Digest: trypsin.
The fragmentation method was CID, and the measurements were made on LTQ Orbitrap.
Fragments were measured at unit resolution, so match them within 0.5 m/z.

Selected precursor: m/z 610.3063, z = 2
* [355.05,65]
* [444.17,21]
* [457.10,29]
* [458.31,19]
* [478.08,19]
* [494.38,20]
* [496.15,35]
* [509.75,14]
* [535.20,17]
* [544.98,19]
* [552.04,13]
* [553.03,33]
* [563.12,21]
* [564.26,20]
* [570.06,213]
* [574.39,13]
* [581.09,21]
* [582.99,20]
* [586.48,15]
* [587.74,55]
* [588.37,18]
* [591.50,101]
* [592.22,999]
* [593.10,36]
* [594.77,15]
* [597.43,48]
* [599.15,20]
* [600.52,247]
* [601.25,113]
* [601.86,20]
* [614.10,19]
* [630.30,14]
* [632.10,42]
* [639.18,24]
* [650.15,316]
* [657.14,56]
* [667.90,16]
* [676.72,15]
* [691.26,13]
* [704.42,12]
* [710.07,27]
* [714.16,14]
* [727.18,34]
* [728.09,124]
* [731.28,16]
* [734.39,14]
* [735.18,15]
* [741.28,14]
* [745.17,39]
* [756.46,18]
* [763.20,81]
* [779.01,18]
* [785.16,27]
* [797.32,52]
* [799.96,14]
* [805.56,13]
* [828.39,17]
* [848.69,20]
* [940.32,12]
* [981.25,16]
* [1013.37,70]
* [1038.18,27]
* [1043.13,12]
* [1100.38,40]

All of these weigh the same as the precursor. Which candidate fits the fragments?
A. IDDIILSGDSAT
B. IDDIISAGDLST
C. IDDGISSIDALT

Candidate B.

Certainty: 99%
Marked peaks:
* 457.10 = b4
* 563.12 = y6
* 570.06 = b5
* 601.25 = prec-H2O++
* 632.10 = y7-H2O
* 639.18 = b6-H2O
* 650.15 = y7
* 657.14 = b6
* 728.09 = b7
* 745.17 = y8-H2O
* 763.20 = y8
* 785.16 = b8
* 1013.37 = b10
* 1100.38 = b11